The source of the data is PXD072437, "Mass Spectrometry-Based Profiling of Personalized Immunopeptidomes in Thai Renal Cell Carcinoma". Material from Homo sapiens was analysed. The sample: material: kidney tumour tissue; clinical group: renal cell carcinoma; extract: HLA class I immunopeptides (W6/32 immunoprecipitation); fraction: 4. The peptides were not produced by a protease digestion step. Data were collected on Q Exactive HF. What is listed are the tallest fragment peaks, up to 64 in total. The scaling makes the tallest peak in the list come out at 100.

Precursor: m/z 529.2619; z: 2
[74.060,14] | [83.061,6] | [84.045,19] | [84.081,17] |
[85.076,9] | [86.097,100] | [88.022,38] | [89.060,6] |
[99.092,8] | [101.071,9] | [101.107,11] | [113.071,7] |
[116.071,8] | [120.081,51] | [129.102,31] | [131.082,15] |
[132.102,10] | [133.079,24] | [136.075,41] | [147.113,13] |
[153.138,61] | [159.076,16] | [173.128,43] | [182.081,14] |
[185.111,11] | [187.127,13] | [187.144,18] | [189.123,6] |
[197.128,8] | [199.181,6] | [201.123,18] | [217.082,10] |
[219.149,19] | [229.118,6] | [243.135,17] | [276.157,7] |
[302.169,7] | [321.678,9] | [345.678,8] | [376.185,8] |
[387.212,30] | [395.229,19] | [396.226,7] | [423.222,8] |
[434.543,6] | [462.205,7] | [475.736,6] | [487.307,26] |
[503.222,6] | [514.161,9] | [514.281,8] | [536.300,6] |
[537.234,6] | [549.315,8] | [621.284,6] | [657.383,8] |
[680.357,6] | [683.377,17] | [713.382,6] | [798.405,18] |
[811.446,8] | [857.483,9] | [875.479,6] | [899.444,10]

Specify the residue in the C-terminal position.
Lysine, K.

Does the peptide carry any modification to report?
No, none to report.

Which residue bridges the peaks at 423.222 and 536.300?
Measured gap 113.078 versus residue mass 113.084: a match to leucine or isoleucine (L/I).

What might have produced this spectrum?
ASTDFLFEK
ID confidence: 99%
Alternative assignments: none found

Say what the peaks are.
74.060 is imm. T, 84.045 is imm. E-H2O, 84.081 is imm. K-NH3, 86.097 is imm. L/I, 101.107 is imm. K, 120.081 is imm. F, 129.102 is y1-H2O, 131.082 is a2, 147.113 is y1, 159.076 is b2, 276.157 is y2, 376.185 is int. DFL, 423.222 is y3, 536.300 is y4, 683.377 is y5, 798.405 is y6, 899.444 is y7

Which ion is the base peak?
The signal at m/z 86.097 is annotated imm. L/I: the immonium ion of leucine or isoleucine.

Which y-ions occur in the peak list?
y1, y2, y3, y4, y5, y6 and y7.

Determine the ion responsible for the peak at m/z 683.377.
The ion y5 accounts for m/z 683.377: the last 5 residues (FLFEK), charge 1+.